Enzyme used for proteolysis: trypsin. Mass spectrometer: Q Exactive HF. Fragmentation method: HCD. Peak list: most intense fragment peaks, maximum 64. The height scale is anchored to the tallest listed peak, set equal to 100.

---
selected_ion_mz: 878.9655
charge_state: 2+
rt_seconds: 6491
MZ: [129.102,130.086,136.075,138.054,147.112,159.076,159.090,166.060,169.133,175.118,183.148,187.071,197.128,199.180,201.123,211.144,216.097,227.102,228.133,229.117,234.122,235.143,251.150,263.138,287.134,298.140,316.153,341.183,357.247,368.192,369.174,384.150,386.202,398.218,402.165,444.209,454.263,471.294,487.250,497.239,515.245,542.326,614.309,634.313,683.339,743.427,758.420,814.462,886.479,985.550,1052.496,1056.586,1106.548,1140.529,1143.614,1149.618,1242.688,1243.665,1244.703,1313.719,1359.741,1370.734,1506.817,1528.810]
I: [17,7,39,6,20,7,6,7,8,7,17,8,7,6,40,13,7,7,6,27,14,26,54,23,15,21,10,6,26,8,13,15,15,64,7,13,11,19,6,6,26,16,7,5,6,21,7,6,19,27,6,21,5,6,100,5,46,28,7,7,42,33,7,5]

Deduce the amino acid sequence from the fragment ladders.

The precursor ion (m/z 878.9655, charge 2+) has a neutral mass of 1755.916 Da.

Stepping through the y ions from the C-terminus, beginning from water plus a proton (19.018):
y1 147.112: +128.094 = K
y3 357.247: +210.135 = tentatively L/I + P, order unknown
y4 471.294: +114.047 = N
y5 542.326: +71.032 = A
y7 758.420: +216.094 = tentatively C + L/I, or D + T, or E + S, order unknown
y8 886.479: +128.059 = Q
y9 985.550: +99.071 = V
y10 1056.586: +71.036 = A
y11 1143.614: +87.028 = S
y12 1242.688: +99.074 = V
y13 1313.719: +71.031 = A
y14 1370.734: +57.015 = G
y16 1528.810: +158.076 = tentatively A + S, or G + T, order unknown
From the final y ion to the whole peptide (MH+): 228.11 = tentatively D + L/I, or E + V, order unknown

Here is the b series, read from the N-terminus and starting from a proton (1.007):
b2 229.117: +228.110 = tentatively D + L/I, or E + V, or M + P, order unknown
b3 316.153: +87.036 = S
b ion 444.209: +128.056 = tentatively Q, or A + G, order unknown
b ion 515.245: +71.036 = A
b ion 614.309: +99.064 = V

Between the cleavages of b 316.153 and y 1370.734, by the precursor mass: 71.04 = A

Reading, N- to C-terminus: (228.110 Da)SAGAVSAVQ(216.094 Da)AN(210.135 Da)K (unresolved stretches are given as masses).

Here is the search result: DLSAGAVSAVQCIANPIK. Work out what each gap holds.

DL accounts for the 228.110 gap (calc. 228.111).
CI accounts for the 216.094 gap (calc. 216.093).
PI accounts for the 210.135 gap (calc. 210.137).
The peptide's calculated mass is 1755.919 Da.

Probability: 0.99
Peak annotations: y1-H2O = 129.102 | y1-NH3 = 130.086 | y1 = 147.112 | SA internal = 159.076 | PI-CO internal = 183.148 | a2 = 201.123 | PI internal = 211.144 | SAG internal = 216.097 | VQ internal = 228.133 | b2 = 229.117 | SAGA internal = 287.134 | b3-H2O = 298.140 | b3 = 316.153 | y3 = 357.247 | b4-H2O = 369.174 | SAVQ internal = 386.202 | b5 = 444.209 | y4-NH3 = 454.263 | y4 = 471.294 | a6 = 487.250 | b6-H2O = 497.239 | b6 = 515.245 | y5 = 542.326 | b7 = 614.309 | b8-H2O = 683.339 | y7 = 758.420 | y8 = 886.479 | y9 = 985.550 | y10 = 1056.586 | y11 = 1143.614 | y12 = 1242.688 | y13 = 1313.719 | y14 = 1370.734 | y16 = 1528.810